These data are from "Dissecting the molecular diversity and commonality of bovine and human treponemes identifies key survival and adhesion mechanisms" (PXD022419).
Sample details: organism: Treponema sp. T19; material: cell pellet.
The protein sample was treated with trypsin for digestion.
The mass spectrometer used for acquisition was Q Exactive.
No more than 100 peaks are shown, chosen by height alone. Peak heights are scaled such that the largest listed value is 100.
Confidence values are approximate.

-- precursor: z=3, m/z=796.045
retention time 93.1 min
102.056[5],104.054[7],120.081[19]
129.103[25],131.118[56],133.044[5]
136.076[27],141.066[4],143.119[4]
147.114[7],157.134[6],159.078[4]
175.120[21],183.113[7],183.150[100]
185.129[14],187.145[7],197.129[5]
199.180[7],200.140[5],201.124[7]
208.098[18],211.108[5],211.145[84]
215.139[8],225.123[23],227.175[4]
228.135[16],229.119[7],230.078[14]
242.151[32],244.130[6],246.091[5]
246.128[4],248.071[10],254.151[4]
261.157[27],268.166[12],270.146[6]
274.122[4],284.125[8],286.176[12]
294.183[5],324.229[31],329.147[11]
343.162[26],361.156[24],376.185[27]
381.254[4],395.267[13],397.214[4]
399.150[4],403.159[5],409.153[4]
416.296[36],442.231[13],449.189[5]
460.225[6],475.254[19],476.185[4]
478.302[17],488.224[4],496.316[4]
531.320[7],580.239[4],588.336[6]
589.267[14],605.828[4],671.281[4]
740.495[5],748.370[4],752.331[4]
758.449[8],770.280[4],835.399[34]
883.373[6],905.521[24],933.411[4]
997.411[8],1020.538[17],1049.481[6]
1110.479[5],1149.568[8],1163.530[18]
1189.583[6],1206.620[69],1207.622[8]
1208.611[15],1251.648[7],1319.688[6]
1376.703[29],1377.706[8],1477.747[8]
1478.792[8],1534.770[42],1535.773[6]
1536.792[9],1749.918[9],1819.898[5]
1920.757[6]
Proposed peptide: LDNVM(ox)YMNIINDVSC(cam)LVDNK 0.98
PTMs: oxidation on M5 and carbamidomethylation on C15; From protein: Transposase (putative) YhgA-like domain-containing protein (HMPREF9195_00095, A0AA87NSU3); Protein positions: 50-69
Labelled peaks:
imm(M)	104.054
y1-H2O	129.103
imm(C(cam))	133.044
imm(Y)	136.076
y1	147.114
a2	201.124
b2-H2O	211.108
b2	229.119
y2-NH3	244.130
y2	261.157
internal DNV	329.147
b3	343.162
internal NVM(ox)	361.156
y3	376.185
internal YMN	409.153
b4	442.231
internal VSC(cam)L	460.225
y4	475.254
internal DNVM(ox)	476.185
y5	588.336
b5	589.267
y6	748.370
b6	752.331
y7	835.399
b7	883.373
b8-CH4SO	933.411
b8	997.411
y10	1163.530